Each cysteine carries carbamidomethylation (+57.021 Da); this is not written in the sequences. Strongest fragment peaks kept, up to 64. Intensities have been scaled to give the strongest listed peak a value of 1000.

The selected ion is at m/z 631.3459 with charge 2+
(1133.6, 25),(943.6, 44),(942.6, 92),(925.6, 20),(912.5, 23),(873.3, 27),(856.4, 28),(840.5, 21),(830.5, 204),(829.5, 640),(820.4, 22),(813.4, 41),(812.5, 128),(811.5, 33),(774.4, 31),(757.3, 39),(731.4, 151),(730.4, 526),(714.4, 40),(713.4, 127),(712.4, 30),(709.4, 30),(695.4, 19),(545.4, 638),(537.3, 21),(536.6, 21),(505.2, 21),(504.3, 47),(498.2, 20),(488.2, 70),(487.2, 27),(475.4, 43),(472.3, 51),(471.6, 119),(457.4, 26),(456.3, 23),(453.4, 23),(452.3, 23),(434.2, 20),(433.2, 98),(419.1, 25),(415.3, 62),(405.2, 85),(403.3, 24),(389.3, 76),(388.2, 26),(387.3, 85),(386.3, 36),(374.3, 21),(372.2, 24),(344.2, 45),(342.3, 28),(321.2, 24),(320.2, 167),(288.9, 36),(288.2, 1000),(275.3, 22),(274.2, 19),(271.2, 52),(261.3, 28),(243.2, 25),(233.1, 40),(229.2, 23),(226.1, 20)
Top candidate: GDFIVNQVNKK 99%
Modifications: none
Molecular formula: C56H92N16O17
Precursor mass error: -4.3 ppm
Matched intensity: 63%
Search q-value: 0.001
Protein: Elongation factor G 2 (fusA2, Q6MP77)
Observed mass: 1260.677 Da
Residues the ladder does not order: G1-D2, N6-Q7
Identified fragments:
275.3: y2
389.3: y3
488.2: y4
730.4: y6
829.5: y7
942.6: y8
471.6: y8^2+
545.4: y9^2+
320.2: b3
433.2: b4
774.4: b7
372.2: y3-17
712.4: y6-18
713.4: y6-17
811.5: y7-18
812.5: y7-17
925.6: y8-17
757.3: b7-17
856.4: b8-17
405.2: a4
504.3: a5
434.2: b4 isotope
714.4: y6-17 isotope
731.4: y6 isotope
813.4: y7-17 isotope
830.5: y7 isotope
943.6: y8 isotope

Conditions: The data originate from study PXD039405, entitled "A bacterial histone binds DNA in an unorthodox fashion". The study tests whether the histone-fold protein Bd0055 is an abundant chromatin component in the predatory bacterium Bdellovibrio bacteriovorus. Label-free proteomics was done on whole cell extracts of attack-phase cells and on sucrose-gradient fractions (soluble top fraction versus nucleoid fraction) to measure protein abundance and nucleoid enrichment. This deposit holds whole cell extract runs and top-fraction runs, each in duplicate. Experimental condition: organism: Bdellovibrio bacteriovorus; material: cells; extract: sucrose gradient top fraction (soluble cytosolic proteins); method: LTQ Orbitrap Velos, CID, 120 min stepped gradient. The proteins underwent trypsin digestion. Ion dissociation was performed by CID. Fragments were measured at unit resolution, so match them within 0.5 m/z.